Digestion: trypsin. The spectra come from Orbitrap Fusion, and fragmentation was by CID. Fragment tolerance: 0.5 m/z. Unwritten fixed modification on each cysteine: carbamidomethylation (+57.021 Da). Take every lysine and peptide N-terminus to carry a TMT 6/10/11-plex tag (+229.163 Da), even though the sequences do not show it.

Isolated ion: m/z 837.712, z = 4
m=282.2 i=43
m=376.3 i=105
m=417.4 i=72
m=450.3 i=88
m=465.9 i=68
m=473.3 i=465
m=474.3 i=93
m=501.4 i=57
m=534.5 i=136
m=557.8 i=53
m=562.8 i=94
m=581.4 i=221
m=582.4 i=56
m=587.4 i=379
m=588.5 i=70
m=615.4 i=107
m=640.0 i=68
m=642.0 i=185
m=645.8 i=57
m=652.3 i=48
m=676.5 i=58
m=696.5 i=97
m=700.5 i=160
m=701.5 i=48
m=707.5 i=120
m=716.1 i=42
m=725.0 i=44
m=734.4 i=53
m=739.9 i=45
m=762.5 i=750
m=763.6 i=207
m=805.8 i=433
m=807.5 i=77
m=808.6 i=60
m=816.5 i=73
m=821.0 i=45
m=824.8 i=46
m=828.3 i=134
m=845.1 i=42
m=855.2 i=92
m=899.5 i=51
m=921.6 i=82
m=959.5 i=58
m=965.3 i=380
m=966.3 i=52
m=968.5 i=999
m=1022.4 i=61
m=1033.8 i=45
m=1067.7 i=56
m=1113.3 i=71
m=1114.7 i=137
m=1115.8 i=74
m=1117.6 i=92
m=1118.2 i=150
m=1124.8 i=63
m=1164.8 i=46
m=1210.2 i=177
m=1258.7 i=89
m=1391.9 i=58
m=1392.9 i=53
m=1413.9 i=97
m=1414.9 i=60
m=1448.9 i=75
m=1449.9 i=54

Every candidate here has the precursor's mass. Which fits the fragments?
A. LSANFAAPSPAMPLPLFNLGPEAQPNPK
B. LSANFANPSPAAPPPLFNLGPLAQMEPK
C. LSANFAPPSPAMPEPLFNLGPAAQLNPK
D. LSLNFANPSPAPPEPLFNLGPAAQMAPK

C

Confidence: 99%
Labelled peaks: [(376.3, "y1"), (450.3, "y6²⁺"), (473.3, "y2"), (474.3, "y2 isotope"), (501.4, "b3"), (534.5, "y8²⁺"), (562.8, "y9²⁺"), (587.4, "y3"), (588.5, "y3 isotope"), (615.4, "b4"), (642.0, "b11²⁺"), (676.5, "y11²⁺"), (700.5, "y4"), (701.5, "y4 isotope"), (707.5, "b12²⁺"), (734.4, "a5"), (762.5, "b5"), (763.6, "b5 isotope"), (816.5, "b6-NH3"), (855.2, "y14²⁺"), (899.5, "y6"), (968.5, "y16²⁺"), (1033.8, "y17²⁺"), (1067.7, "y8"), (1114.7, "b9"), (1115.8, "b9 isotope"), (1117.6, "y19²⁺")]